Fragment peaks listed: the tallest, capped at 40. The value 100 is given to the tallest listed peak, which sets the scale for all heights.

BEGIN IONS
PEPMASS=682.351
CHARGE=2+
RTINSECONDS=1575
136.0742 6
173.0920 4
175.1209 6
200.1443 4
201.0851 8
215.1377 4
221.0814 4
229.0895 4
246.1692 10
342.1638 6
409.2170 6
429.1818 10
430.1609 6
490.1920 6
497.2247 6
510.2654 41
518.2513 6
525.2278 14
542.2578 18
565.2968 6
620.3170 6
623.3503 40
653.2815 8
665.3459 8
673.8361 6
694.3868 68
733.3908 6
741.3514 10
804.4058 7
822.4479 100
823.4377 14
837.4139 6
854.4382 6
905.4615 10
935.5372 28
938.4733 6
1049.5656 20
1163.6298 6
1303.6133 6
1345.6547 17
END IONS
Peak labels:
y_1: 175.1209
y_3: 409.2170
y_4: 510.2654
y_5: 623.3503
y_6: 694.3868
y_7: 822.4479
y_8: 935.5372
y_9: 1049.5656
y_10: 1163.6298
b_2: 201.0851
b_5: 542.2578
b_7: 741.3514
b_8: 854.4382
b_5-NH3: 525.2278
b_6-NH3: 653.2815
b_8-NH3: 837.4139
b_9-NH3: 938.4733
a_2: 173.0920
parent-NH3 2+: 673.8361
int. IT: 215.1377
Imm-Y: 136.0742
Candidate: AENNLQAITYAR (firm, 99%)
Modifications: none; Chemical formula: C58H94N18O20; Calculated mass: 1362.6892 Da; Backbone bonds with an ion: 9 of 11; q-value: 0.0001; Protein's organism: Actinidia chinensis; Observed mass: 1362.687 Da; Order not shown by the fragments: A1-E2, Y10-A11

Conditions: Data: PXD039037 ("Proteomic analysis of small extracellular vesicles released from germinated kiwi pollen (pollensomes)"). Sampled organism(s): Actinidia chinensis. Sample details: material: extracellular vesicles from pollen; treatment: germinated pollen; medium: germination medium (10% sucrose, boric acid, calcium nitrate). Enzyme used for proteolysis: trypsin. MS/MS acquired on TripleTOF 6600.